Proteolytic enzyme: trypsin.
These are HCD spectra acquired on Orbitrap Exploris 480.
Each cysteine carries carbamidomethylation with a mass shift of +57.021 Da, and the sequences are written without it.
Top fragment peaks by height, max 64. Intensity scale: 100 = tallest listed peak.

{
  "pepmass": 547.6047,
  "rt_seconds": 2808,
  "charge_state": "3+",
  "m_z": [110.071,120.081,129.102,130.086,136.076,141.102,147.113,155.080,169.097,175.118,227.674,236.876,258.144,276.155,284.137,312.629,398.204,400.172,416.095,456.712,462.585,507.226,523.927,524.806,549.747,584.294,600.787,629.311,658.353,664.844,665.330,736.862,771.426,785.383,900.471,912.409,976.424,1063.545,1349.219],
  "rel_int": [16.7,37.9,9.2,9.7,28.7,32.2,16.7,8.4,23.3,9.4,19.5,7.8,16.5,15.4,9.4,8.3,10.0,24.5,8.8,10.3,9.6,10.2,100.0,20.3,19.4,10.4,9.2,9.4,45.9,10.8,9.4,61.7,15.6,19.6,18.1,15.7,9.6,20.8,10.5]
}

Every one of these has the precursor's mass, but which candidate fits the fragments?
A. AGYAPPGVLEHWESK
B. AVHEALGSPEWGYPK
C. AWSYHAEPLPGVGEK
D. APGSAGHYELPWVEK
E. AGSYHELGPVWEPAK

Answer: D, APGSAGHYELPWVEK. Count of matched b and y ions: 2 for A, 2 for B, 3 for C, 11 for D and 4 for E.

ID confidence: very strong, 99%
Peaks accounted for: {"y14+++": 523.927, "y13++": 736.862, "y5+": 658.353, "a2+": 141.102, "immonium Y": 136.076, "b2+": 169.097, "y8+": 1063.545, "y14++": 785.383, "y7+": 900.471, "y1+": 147.113, "immonium H": 110.071, "y2-H2O+": 258.144, "y6+": 771.426, "y2+": 276.155, "y11++": 664.844, "PGSAGH internal": 507.226, "y1-NH3+": 130.086, "y10++": 629.311, "PW internal": 284.137, "y1-H2O+": 129.102, "PG internal": 155.080}